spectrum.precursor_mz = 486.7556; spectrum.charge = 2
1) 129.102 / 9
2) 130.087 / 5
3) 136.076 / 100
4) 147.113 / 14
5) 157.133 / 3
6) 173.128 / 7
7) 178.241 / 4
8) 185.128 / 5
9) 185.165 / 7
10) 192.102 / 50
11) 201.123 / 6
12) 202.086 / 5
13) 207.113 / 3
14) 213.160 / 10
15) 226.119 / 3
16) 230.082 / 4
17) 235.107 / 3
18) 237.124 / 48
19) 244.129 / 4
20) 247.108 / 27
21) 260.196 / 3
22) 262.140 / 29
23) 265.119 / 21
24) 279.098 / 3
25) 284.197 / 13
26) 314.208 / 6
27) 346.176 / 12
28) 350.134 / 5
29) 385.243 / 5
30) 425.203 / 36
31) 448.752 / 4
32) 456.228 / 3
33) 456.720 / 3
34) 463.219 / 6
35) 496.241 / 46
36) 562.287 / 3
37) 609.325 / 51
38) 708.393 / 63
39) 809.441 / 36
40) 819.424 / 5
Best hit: YTVLAYDK
P(correct): 99%
Alternative assignments: none close
Bond coverage: 7 of 7
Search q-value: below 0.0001
Measured neutral mass: 971.497 Da
Interpreted peaks: y1-H2O = 129.102, y1-NH3 = 130.087, imm Y = 136.076, y1 = 147.113, int(LA-CO) = 157.133, int(TV-CO) = 173.128, int(LA) = 185.128, int(VL-CO) = 185.165, int(TV) = 201.123, int(AY-CO) = 207.113, int(VL) = 213.160, int(AY) = 235.107, a2 = 237.124, y2-H2O = 244.129, b2-H2O = 247.108, y2 = 262.140, b2 = 265.119, int(YD) = 279.098, int(VLA) = 284.197, int(TVL) = 314.208, b3-H2O = 346.176, int(AYD) = 350.134, int(TVLA) = 385.243, y3 = 425.203, int(LAYD) = 463.219, y4 = 496.241, y5 = 609.325, y6 = 708.393, y7 = 809.441

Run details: This one is from Moorella thermoacetica ATCC 39073. Experimental condition: strain: ATCC 39073. Peptides were produced with trypsin as the protease. Instrument: Orbitrap Fusion Lumos; fragmentation: HCD.